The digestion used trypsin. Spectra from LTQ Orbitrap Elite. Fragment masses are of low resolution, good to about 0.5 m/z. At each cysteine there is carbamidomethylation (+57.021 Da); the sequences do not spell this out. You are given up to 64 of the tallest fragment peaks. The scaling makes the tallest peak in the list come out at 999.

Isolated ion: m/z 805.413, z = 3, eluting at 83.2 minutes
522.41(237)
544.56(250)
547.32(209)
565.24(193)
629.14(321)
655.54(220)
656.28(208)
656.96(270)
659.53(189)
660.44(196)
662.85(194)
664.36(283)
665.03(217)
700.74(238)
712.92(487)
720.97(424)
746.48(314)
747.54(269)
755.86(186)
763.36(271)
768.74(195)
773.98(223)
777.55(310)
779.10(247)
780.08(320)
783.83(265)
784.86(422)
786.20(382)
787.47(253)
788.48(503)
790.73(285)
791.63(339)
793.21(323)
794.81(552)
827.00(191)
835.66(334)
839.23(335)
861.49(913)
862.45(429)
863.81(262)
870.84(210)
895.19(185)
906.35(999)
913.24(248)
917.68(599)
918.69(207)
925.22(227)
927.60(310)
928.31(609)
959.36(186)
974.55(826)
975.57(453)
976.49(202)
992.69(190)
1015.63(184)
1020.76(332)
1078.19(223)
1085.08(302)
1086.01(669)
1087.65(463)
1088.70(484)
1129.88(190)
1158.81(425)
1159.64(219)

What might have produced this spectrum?
RQNKDLMELQALIDSHFEAR
ID confidence: very strong, 99%
Lower-ranked matches: none found

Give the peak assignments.
m/z 522.41: y4
m/z 544.56: y9++
m/z 629.14: b10++
m/z 655.54: b11-H2O++
m/z 659.53: y5
m/z 664.36: b11++
m/z 700.74: y12++
m/z 720.97: b12++
m/z 746.48: y6
m/z 777.55: b13++
m/z 861.49: y7
m/z 862.45: y7 iso1
m/z 974.55: y8
m/z 975.57: y8 iso1
m/z 1015.63: b8
m/z 1020.76: b17++
m/z 1085.08: b18++
m/z 1087.65: y9
m/z 1129.88: y19++
m/z 1158.81: y10
m/z 1159.64: y10 iso1

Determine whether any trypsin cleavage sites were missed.
2 in total, after R1 and K4.